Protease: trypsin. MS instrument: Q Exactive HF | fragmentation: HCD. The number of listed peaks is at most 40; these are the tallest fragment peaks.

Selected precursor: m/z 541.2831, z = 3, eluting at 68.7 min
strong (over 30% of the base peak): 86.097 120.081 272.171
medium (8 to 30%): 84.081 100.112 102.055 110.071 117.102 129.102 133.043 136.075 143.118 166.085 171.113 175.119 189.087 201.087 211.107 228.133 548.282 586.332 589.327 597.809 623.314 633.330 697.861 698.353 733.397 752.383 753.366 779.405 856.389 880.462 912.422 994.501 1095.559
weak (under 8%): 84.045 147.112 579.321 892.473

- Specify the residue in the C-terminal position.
  Residue: arginine (R).

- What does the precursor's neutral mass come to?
  1620.827 Da; that is (m/z − 1.00728) times 3.

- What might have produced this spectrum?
  VQEAVTNFFGKEPR (99%)

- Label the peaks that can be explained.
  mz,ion
84.045,imm(E-H2O)
84.081,imm(K-NH3)
102.055,imm(E)
120.081,imm(F)
175.119,y1
211.107,b2-NH3
228.133,b2
272.171,y2
548.282,y9²⁺
586.332,y5
597.809,y10²⁺
633.330,y11²⁺
697.861,y12²⁺
733.397,y6
753.366,y13-NH3²⁺
880.462,y7
994.501,y8
1095.559,y9

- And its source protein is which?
  Chaperone protein DnaK (dnaK, A0A7T8EAF8, Shewanella algae), residues 348 to 361; it is shared, with other genes numbering 1.